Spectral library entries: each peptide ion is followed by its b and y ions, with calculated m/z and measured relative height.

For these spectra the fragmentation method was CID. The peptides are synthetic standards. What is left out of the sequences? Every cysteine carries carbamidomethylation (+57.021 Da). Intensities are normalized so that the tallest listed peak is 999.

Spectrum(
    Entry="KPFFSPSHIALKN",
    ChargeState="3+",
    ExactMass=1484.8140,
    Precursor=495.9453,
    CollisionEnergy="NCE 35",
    ions=[
    (226.155, 50, "b2+"),
    (261.156, 50, "y2+"),
    (348.214, 100, "y6++"),
    (373.223, 30, "b3+"),
    (374.240, 80, "y3+"),
    (391.730, 20, "y7++"),
    (396.208, 20, "b7++"),
    (440.256, 50, "y8++"),
    (445.277, 310, "y4+"),
    (464.737, 400, "b8++"),
    (483.772, 60, "y9++"),
    (520.292, 20, "b4+"),
    (521.279, 150, "b9++"),
    (557.306, 300, "y10++"),
    (558.361, 320, "y5+"),
    (607.324, 20, "b5+"),
    (613.340, 300, "b11++"),
    (630.840, 290, "y11++"),
    (677.388, 290, "b12++"),
    (679.367, 999, "y12++"),
    (695.420, 30, "y6+"),
    (782.452, 20, "y7+"),
    (791.409, 60, "b7+"),
    (879.505, 40, "y8+"),
    (928.468, 30, "b8+"),
    (966.537, 30, "y9+"),
    (1113.605, 30, "y10+"),
    (1225.673, 20, "b11+")
]
)

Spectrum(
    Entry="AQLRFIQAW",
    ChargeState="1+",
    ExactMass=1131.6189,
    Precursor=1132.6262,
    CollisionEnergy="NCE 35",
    ions=[
    (469.288, 500, "b4+"),
    (616.357, 206, "b5+"),
    (729.441, 235, "b6+"),
    (820.446, 206, "y6+"),
    (857.499, 646, "b7+"),
    (928.536, 999, "b8+"),
    (933.531, 264, "y7+"),
    (1061.589, 29, "y8+")
]
)

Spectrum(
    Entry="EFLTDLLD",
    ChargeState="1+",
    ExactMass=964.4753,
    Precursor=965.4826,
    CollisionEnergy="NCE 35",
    ions=[
    (390.202, 40, "b3+"),
    (475.240, 20, "y4+"),
    (491.250, 20, "b4+"),
    (576.288, 30, "y5+"),
    (606.277, 100, "b5+"),
    (689.372, 70, "y6+"),
    (719.361, 460, "b6+"),
    (832.445, 999, "b7+"),
    (836.440, 30, "y7+")
]
)

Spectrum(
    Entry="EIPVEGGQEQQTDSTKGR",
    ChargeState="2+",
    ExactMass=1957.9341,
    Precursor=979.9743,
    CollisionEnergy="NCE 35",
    ions=[
    (548.315, 100, "y5+"),
    (568.298, 20, "b5+"),
    (663.342, 30, "y6+"),
    (696.329, 70, "y13++"),
    (760.850, 40, "y14++"),
    (764.390, 40, "y7+"),
    (858.911, 999, "y16++"),
    (892.448, 40, "y8+"),
    (915.453, 50, "y17++"),
    (939.442, 20, "b9+"),
    (1020.507, 50, "y9+"),
    (1149.549, 40, "y10+"),
    (1277.608, 10, "y11+"),
    (1334.630, 20, "y12+"),
    (1391.651, 80, "y13+"),
    (1411.634, 20, "b13+"),
    (1520.694, 30, "y14+"),
    (1716.815, 10, "y16+")
]
)

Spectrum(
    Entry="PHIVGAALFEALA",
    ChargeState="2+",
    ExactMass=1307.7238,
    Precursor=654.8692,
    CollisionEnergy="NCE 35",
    ions=[
    (203.139, 10, "y2+"),
    (235.119, 20, "b2+"),
    (348.203, 60, "b3+"),
    (403.219, 20, "y4+"),
    (447.271, 40, "b4+"),
    (453.763, 20, "b9++"),
    (504.293, 20, "b5+"),
    (518.285, 170, "b10++"),
    (550.287, 50, "y5+"),
    (553.803, 999, "b11++"),
    (575.330, 170, "b6+"),
    (606.343, 30, "y12++"),
    (610.345, 509, "b12++"),
    (646.367, 110, "b7+"),
    (734.408, 30, "y7+"),
    (759.451, 120, "b8+"),
    (862.467, 30, "y9+"),
    (906.520, 70, "b9+"),
    (961.535, 10, "y10+"),
    (1035.562, 70, "b10+"),
    (1106.599, 220, "b11+")
]
)

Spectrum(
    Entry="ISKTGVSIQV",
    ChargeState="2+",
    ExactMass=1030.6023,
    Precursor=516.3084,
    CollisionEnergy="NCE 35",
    ions=[
    (201.123, 120, "b2+"),
    (246.145, 270, "y2+"),
    (329.218, 250, "b3+"),
    (359.229, 60, "y3+"),
    (393.740, 30, "b8++"),
    (430.266, 50, "b4+"),
    (446.261, 250, "y4+"),
    (457.769, 999, "b9++"),
    (459.766, 30, "y9++"),
    (487.287, 40, "b5+"),
    (545.329, 40, "y5+"),
    (586.356, 659, "b6+"),
    (602.351, 30, "y6+"),
    (673.388, 90, "b7+"),
    (703.398, 170, "y7+"),
    (786.472, 460, "b8+"),
    (831.493, 280, "y8+"),
    (914.531, 80, "b9+"),
    (918.525, 150, "y9+")
]
)

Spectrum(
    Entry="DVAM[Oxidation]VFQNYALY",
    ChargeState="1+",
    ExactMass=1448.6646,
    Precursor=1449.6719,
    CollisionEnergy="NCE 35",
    ions=[
    (532.244, 10, "b5+"),
    (679.312, 20, "b6+"),
    (771.367, 30, "y6+"),
    (807.371, 40, "b7+"),
    (918.436, 30, "y7+"),
    (921.413, 50, "b8+"),
    (1084.477, 340, "b9+"),
    (1155.514, 380, "b10+"),
    (1164.539, 20, "y9+"),
    (1235.577, 40, "y10+"),
    (1268.598, 999, "b11+")
]
)

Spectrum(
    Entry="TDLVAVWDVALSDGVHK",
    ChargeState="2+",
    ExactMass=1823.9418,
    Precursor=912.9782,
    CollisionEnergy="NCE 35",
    ions=[
    (284.172, 50, "y2+"),
    (330.166, 70, "b3+"),
    (383.240, 60, "y3+"),
    (429.234, 60, "b4+"),
    (440.262, 160, "y4+"),
    (463.259, 20, "y9++"),
    (500.271, 210, "b5+"),
    (520.772, 20, "y10++"),
    (555.289, 120, "y5+"),
    (599.340, 210, "b6+"),
    (613.812, 20, "y11++"),
    (642.321, 390, "y6+"),
    (663.346, 40, "y12++"),
    (698.865, 90, "y13++"),
    (748.399, 100, "y14++"),
    (755.405, 350, "y7+"),
    (785.419, 190, "b7+"),
    (804.941, 170, "y15++"),
    (826.442, 400, "y8+"),
    (839.925, 40, "b16++"),
    (862.454, 30, "y16++"),
    (900.446, 90, "b8+"),
    (925.510, 190, "y9+"),
    (999.515, 140, "b9+"),
    (1040.537, 430, "y10+"),
    (1070.552, 170, "b10+"),
    (1183.636, 110, "b11+"),
    (1226.616, 999, "y11+"),
    (1270.668, 40, "b12+"),
    (1325.685, 280, "y12+"),
    (1385.695, 40, "b13+"),
    (1396.722, 310, "y13+"),
    (1442.716, 30, "b14+"),
    (1495.790, 30, "y14+"),
    (1541.785, 30, "b15+"),
    (1608.874, 10, "y15+"),
    (1678.844, 70, "b16+")
]
)

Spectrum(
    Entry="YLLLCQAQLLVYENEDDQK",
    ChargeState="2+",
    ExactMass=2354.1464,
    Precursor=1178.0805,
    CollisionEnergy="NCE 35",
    ions=[
    (390.239, 30, "b3+"),
    (505.225, 40, "y4+"),
    (634.268, 30, "y5+"),
    (663.353, 20, "b5+"),
    (748.311, 130, "y6+"),
    (791.412, 30, "b6+"),
    (862.449, 60, "b7+"),
    (877.353, 220, "y7+"),
    (926.923, 50, "y15++"),
    (990.508, 100, "b8+"),
    (1040.007, 60, "y17++"),
    (1040.417, 999, "y8+"),
    (1096.549, 20, "y18++"),
    (1103.592, 230, "b9+"),
    (1139.485, 440, "y9+"),
    (1216.676, 180, "b10+"),
    (1252.569, 350, "y10+"),
    (1315.744, 310, "b11+"),
    (1365.653, 180, "y11+"),
    (1478.808, 90, "b12+"),
    (1493.712, 110, "y12+"),
    (1564.749, 100, "y13+"),
    (1607.850, 40, "b13+"),
    (1692.807, 40, "y14+"),
    (1850.936, 10, "b15+"),
    (1852.838, 70, "y15+"),
    (1965.963, 20, "b16+")
]
)

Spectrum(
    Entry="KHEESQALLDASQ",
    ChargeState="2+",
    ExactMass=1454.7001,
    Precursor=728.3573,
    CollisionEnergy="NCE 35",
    ions=[
    (234.108, 170, "y2+"),
    (266.161, 30, "b2+"),
    (305.146, 80, "y3+"),
    (395.204, 30, "b3+"),
    (405.691, 20, "b7++"),
    (420.173, 170, "y4+"),
    (462.233, 60, "b8++"),
    (518.775, 70, "b9++"),
    (524.246, 80, "b4+"),
    (533.257, 290, "y5+"),
    (576.288, 190, "b10++"),
    (611.278, 320, "b5+"),
    (646.341, 420, "y6+"),
    (655.323, 999, "b12++"),
    (664.310, 70, "y12++"),
    (717.378, 100, "y7+"),
    (739.337, 120, "b6+"),
    (810.374, 300, "b7+"),
    (845.436, 50, "y8+"),
    (923.458, 669, "b8+"),
    (932.468, 70, "y9+"),
    (1036.542, 899, "b9+"),
    (1061.511, 30, "y10+"),
    (1151.569, 380, "b10+"),
    (1190.554, 50, "y11+"),
    (1222.606, 460, "b11+"),
    (1309.638, 310, "b12+"),
    (1327.612, 20, "y12+")
]
)

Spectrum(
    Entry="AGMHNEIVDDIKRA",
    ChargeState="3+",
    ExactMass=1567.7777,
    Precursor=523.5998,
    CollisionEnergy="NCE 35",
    ions=[
    (187.629, 26, "y3++"),
    (199.086, 39, "b4++"),
    (244.171, 552, "y4++"),
    (246.156, 79, "y2+"),
    (256.108, 26, "b5++"),
    (260.106, 13, "b3+"),
    (301.685, 355, "y5++"),
    (320.629, 39, "b6++"),
    (359.198, 302, "y6++"),
    (374.251, 487, "y3+"),
    (377.171, 250, "b7++"),
    (397.165, 131, "b4+"),
    (408.732, 408, "y7++"),
    (426.705, 92, "b8++"),
    (465.274, 329, "y8++"),
    (484.219, 276, "b9++"),
    (487.335, 381, "y4+"),
    (511.208, 473, "b5+"),
    (529.796, 13, "y9++"),
    (541.732, 79, "b10++"),
    (586.817, 487, "y10++"),
    (598.274, 131, "b11++"),
    (602.362, 329, "y5+"),
    (640.251, 263, "b6+"),
    (655.347, 999, "y11++"),
    (662.322, 53, "b12++"),
    (717.389, 855, "y6+"),
    (720.867, 158, "y12++"),
    (740.372, 53, "b13++"),
    (749.378, 131, "y13++"),
    (753.335, 618, "b7+"),
    (816.457, 355, "y7+"),
    (852.403, 118, "b8+"),
    (929.541, 26, "y8+"),
    (967.430, 79, "b9+"),
    (1082.457, 184, "b10+")
]
)

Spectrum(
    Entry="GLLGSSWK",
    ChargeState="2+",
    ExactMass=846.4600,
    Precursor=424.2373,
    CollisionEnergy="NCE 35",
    ions=[
    (147.113, 20, "y1+"),
    (171.113, 290, "b2+"),
    (284.197, 250, "b3+"),
    (333.192, 20, "y2+"),
    (339.184, 569, "y6++"),
    (341.218, 60, "b4+"),
    (395.727, 30, "y7++"),
    (507.256, 110, "y4+"),
    (515.282, 10, "b6+"),
    (564.278, 829, "y5+"),
    (677.362, 999, "y6+"),
    (701.362, 30, "b7+")
]
)